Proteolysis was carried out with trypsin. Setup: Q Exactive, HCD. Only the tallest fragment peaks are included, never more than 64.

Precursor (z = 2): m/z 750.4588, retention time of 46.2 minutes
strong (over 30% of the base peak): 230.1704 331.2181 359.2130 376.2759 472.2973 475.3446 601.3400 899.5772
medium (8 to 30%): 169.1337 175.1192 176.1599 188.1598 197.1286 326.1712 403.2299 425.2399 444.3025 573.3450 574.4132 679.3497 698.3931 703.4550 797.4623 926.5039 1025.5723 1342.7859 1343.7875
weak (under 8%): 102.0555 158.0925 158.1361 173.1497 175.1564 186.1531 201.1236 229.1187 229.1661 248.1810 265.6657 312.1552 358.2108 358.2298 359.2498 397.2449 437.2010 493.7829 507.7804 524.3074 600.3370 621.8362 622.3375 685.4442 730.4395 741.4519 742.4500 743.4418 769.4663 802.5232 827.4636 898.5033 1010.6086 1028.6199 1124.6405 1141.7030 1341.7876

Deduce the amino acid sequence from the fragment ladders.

Since the precursor at m/z 750.4588 has charge 2+, its neutral mass is 1498.903 Da.

y series from the C-terminal end, starting value H2O + H+ (19.018):
y1 376.2759: +357.2581 = K(+229.16)
y2 475.3446: +99.0687 = V
y3 574.4132: +99.0686 = V
y4 703.4550: +129.0418 = E
y5 802.5232: +99.0682 = V
y6 899.5772: +97.0540 = P
y7 1028.6199: +129.0427 = E
y8 1141.7030: +113.0831 = L/I
Subtract the last y ion from the whole peptide (MH+): 358.21 = E with the terminal +229.16

b series | from N-terminus | start H+ (1.007):
b1 359.2130: +358.2057 = E with the terminal +229.16
b2 472.2973: +113.0843 = L/I
b3 601.3400: +129.0427 = E
b4 698.3931: +97.0531 = P
b5 797.4623: +99.0692 = V
b6 926.5039: +129.0416 = E
b7 1025.5723: +99.0684 = V
b8 1124.6405: +99.0682 = V
Between the last b ion and the whole peptide (MH+ - H2O): 357.26 = K(+229.16)

The match is the peptide [TMT6plex]-ELEPVEVVK[TMT6plex]. Its calculated mass is 1498.901 Da. The ladders do not distinguish L from I.

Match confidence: almost certain
Ions assigned: b_3 = 601.3400, tag ion = 230.1704, b_1 = 359.2130, y_1 = 376.2759, y_6 = 899.5772, b_2 = 472.2973, y_2 = 475.3446, a_1 = 331.2181, a_3 = 573.3450, b_6 = 926.5039, y_3 = 574.4132, a_2 = 444.3025, y_4 = 703.4550, int EPV = 326.1712, int PVEV = 425.2399, int PV-CO = 169.1337, b_7 = 1025.5723, b_4 = 698.3931, b_5 = 797.4623, int PV = 197.1286, int VE = 229.1187, b_8 = 1124.6405, y_7 = 1028.6199, y_8 = 1141.7030, y_5 = 802.5232, y_4-H2O = 685.4442, a_5 = 769.4663, p-H2O++ = 741.4519, y_7-H2O = 1010.6086, int VE-CO = 201.1236, a_6 = 898.5033, y_1-NH3 = 359.2498, int PVEVV = 524.3074, imm. E = 102.0555